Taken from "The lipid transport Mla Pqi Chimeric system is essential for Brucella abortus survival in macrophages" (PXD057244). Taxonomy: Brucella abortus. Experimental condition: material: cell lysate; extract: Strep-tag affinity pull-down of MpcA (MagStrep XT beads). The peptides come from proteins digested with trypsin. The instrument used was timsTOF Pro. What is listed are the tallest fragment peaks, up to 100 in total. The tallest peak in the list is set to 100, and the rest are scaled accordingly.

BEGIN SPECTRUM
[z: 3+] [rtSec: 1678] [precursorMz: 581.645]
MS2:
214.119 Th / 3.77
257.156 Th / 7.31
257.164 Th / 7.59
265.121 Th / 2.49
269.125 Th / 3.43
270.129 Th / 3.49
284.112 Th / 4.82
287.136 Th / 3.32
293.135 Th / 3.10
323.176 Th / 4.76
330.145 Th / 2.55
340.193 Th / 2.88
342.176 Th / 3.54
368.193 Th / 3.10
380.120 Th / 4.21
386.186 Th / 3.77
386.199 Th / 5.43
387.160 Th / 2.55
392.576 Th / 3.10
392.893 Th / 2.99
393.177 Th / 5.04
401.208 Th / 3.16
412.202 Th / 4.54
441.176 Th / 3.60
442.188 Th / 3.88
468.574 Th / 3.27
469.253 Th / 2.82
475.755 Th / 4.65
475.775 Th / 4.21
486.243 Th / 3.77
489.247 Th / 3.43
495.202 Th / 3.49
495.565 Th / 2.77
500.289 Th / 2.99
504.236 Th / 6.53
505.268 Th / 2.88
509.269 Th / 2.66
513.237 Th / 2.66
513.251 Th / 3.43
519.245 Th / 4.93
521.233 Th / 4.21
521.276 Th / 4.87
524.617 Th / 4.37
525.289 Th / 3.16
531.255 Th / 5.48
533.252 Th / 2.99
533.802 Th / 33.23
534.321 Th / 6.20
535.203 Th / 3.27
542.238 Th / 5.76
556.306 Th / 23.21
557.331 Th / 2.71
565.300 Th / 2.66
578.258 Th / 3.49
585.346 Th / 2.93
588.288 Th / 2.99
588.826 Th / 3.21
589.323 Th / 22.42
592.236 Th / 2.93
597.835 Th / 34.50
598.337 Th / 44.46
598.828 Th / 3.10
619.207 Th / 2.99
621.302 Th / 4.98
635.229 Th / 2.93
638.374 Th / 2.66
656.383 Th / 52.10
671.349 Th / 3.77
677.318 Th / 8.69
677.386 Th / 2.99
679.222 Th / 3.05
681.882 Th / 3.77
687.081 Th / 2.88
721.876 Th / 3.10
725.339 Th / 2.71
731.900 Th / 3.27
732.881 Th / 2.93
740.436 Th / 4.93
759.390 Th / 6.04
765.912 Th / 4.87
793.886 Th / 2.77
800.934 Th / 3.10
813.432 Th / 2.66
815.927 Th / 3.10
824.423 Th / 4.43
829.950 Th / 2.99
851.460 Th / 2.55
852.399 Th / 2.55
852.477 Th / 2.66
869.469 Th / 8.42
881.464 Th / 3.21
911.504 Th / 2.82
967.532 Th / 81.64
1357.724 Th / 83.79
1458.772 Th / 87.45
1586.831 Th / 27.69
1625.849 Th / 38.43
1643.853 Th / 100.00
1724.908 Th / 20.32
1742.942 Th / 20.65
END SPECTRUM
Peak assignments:
- 214.119: b3
- 287.136: y2-NH3
- 368.193: b5-H2O
- 386.199: b5
- 393.177: internal TYQ
- 475.755: y8-NH3^2
- 525.289: y9-NH3^2
- 531.255: b6-H2O
- 533.802: y9^2
- 588.826: y10-H2O^2
- 589.323: y10-NH3^2
- 597.835: y10^2
- 598.337: y10^2 iso1
- 638.374: y5-H2O
- 656.383: y5
- 813.432: y15-H2O^2
- 852.477: y7-H2O
- 967.532: y8
- 1357.724: y11
- 1458.772: y12
- 1586.831: y14
- 1625.849: y15-H2O
- 1643.853: y15
Top candidate: VGGATYQVPVDVRPER
Est. probability: 99%
Also possible: nothing close
Mods: none; Elemental formula: C76H123N23O24; Calculated monoisotopic mass: 1741.9111 Da; Intensity explained: 65%; Organism: Brucella abortus; Order not shown by the fragments: P9-D11, V12-R16